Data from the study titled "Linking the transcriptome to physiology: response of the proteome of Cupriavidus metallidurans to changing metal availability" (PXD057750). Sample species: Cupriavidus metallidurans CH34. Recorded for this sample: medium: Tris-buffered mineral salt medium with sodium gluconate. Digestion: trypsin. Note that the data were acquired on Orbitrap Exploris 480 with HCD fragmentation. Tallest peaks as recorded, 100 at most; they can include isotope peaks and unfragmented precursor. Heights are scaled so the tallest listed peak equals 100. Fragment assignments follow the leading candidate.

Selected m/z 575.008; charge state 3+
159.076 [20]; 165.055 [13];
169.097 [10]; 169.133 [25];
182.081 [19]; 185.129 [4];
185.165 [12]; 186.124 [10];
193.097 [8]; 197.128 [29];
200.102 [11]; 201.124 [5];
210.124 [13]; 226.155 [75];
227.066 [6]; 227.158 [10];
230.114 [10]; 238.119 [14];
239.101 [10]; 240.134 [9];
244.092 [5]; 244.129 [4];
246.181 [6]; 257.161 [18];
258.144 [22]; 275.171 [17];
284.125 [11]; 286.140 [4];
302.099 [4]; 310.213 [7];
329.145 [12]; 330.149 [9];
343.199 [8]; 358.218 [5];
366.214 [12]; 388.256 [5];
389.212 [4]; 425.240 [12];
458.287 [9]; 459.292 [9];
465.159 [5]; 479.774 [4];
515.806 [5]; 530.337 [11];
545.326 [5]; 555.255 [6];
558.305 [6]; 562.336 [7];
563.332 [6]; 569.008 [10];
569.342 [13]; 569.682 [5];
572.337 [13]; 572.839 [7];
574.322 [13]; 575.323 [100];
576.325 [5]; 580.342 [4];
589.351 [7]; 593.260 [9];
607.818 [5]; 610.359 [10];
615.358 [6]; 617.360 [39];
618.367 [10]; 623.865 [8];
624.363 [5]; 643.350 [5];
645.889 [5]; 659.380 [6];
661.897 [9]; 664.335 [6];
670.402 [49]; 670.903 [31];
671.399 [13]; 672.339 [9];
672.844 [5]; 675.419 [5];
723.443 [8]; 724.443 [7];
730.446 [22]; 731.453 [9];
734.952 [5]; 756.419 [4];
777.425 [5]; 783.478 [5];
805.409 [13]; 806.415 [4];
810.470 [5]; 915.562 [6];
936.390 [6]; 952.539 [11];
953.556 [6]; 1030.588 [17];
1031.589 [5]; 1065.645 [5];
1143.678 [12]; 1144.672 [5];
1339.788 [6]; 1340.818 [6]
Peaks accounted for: 275.171 -> y2+; 388.256 -> y3+; 459.292 -> y4+; 530.337 -> y5+; 617.360 -> y6+; 730.446 -> y7+; 915.562 -> y8+; 458.287 -> y8++; 1030.588 -> y9+; 1143.678 -> y10+; 572.337 -> y10++; 1339.788 -> y12+; 670.402 -> y12++; 159.076 -> b2+; 580.342 -> b6+; 257.161 -> y2-H2O+; 258.144 -> y2-NH3+; 563.332 -> y10-H2O++; 238.119 -> b3-H2O+; 366.214 -> b4-H2O+; 562.336 -> b6-H2O+; 675.419 -> b7-H2O+; 545.326 -> b10-NH3++; 623.865 -> b12-H2O++; 659.380 -> b13-H2O++; 569.008 -> precursor-H2O+++; 230.114 -> int(SAA); 310.213 -> int(PVI); 343.199 -> int(LSAA); 425.240 -> int(PVID); 610.359 -> int(PVIDK(+57.02)); 723.443 -> int(PVIDK(+57.02)L); 569.342 -> precursor-H2O+++ iso1; 569.682 -> precursor-H2O+++ iso2; 572.839 -> y10++ iso1; 618.367 -> y6+ iso1; 624.363 -> b12-H2O++ iso1; 670.903 -> y12++ iso1; 671.399 -> y12++ iso2; 724.443 -> int(PVIDK(+57.02)L) iso1; 731.453 -> y7+ iso1; 1031.589 -> y9+ iso1; 1144.672 -> y10+ iso1
Best match: GTPKPVIDK(+57.02)LSAALQK, probability 90%
Molecular formula: C77H135N21O23 | Monoisotopic mass: 1722.0040 Da | Share of listed intensity explained: 45% | Bond coverage: 11 of 15 | Protein: Extra-cytoplasmic Solute Receptor (bug, Q1LS60) | Location: 261-276 | Taxon: Cupriavidus metallidurans